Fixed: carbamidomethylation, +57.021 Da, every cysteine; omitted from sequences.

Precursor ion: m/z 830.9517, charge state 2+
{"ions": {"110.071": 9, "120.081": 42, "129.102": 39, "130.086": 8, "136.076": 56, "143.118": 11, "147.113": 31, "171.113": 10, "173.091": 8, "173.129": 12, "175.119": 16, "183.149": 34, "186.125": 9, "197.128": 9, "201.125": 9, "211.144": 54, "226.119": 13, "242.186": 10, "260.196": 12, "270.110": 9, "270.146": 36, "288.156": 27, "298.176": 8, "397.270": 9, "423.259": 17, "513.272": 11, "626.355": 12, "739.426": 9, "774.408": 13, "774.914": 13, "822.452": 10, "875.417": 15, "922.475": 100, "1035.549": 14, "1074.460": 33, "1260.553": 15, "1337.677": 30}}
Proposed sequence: IPLSSQLPGDMVYIK [0.99]
PTMs: none | Elemental formula: C76H125N17O22S | Calculated monoisotopic mass: 1659.8906 Da | Precursor error: -1.0 ppm | Matched intensity: 72% | Bonds covered: 8 of 14 | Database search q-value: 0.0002 | Taxon: Solanum lycopersicum | Neutral mass: 1659.889 Da
Explained peaks: 147.11 is y(1), 260.20 is y(2), 423.26 is y(3), 922.48 is y(8), 1035.55 is y(9), 1337.68 is y(12), 774.41 is y(14)²⁺, 211.14 is b(2), 626.36 is b(6), 739.43 is b(7), 129.10 is y(1)-H2O, 130.09 is y(1)-NH3, 242.19 is y(2)-H2O, 183.15 is a(2), 173.13 is int(LS-CO), 201.13 is int(LS), 270.11 is int(PGD), 270.15 is int(LSS-H2O), 288.16 is int(LSS), 298.18 is int(PLS), 136.08 is imm Y, 774.91 is y(14)²⁺ iso1

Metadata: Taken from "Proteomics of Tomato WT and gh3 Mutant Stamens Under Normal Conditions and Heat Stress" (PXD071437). Taxon: Solanum lycopersicum. Recorded for this sample: strain: Micro-Tom; material: stamens from 10 mm floral buds. The digestion used trypsin. Instrument: Q Exactive.